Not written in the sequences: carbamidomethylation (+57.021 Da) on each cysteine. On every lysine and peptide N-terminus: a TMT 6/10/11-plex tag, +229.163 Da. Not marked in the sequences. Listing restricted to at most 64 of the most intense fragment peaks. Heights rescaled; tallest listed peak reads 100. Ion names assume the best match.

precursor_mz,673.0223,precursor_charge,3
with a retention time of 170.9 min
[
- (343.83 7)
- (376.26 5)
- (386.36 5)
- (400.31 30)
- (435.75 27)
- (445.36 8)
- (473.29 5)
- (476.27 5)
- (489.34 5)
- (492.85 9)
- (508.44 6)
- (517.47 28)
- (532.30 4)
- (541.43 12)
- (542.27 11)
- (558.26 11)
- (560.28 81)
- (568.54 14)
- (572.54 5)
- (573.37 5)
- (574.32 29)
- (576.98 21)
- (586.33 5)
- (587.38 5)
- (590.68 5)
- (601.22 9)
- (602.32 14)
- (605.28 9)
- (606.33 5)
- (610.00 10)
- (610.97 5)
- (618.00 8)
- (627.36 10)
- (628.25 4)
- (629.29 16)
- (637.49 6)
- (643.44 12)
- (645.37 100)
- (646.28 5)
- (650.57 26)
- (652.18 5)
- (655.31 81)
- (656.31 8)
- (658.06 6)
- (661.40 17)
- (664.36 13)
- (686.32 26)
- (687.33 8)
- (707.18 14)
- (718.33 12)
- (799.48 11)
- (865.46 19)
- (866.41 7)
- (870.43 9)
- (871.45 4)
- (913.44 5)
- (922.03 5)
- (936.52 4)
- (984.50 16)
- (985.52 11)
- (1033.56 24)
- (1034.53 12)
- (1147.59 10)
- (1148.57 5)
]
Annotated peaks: 476.27 = y4, 605.28 = y5 +E, 718.33 = y6 +I, 865.46 = y7 +F, 936.52 = y8 +A, 1033.56 = y9 +P, 517.47 = y9^2+, 1147.59 = y10 +N, 574.32 = y10^2+, 610.00 = y11^2+ +A, 558.26 = b3 +NDV, 686.32 = b4 +Q, 799.48 = b5 +I, 870.43 = b6 +A, 984.50 = b7 +N, 541.43 = b8^2+ +P, 576.98 = b9^2+ +A, 650.57 = b10^2+ +F, 707.18 = b11^2+ +I, 922.03 = b15^2+, 532.30 = b8-H2O^2+, 687.33 = b4 isotope, 866.41 = y7 isotope, 871.45 = b6 isotope, 985.52 = b7 isotope, 1034.53 = y9 isotope, 1148.57 = y10 isotope
Candidates: {"NDVQIANPAFIEDSVR": "99%"}
Modified residues: only the fixed ones | Calculated monoisotopic mass: 2016.0479 Da | Backbone bonds with an ion: 11 of 15 | Precursor neutral mass: 2016.045 Da | Order not fixed by the main ion series: N1-V3, D13-V15

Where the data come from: organism=Rattus norvegicus. Sample details: strain: Han Wistar (RjHan:WI); time: 12 weeks on diet; diet: CDAA and CSAA animals mixed in one TMT plex. Peptides were generated by digestion with trypsin. Precursors were fragmented using CID; instrument: Orbitrap Fusion Lumos. Fragments were measured at unit resolution, so match them within 0.5 m/z.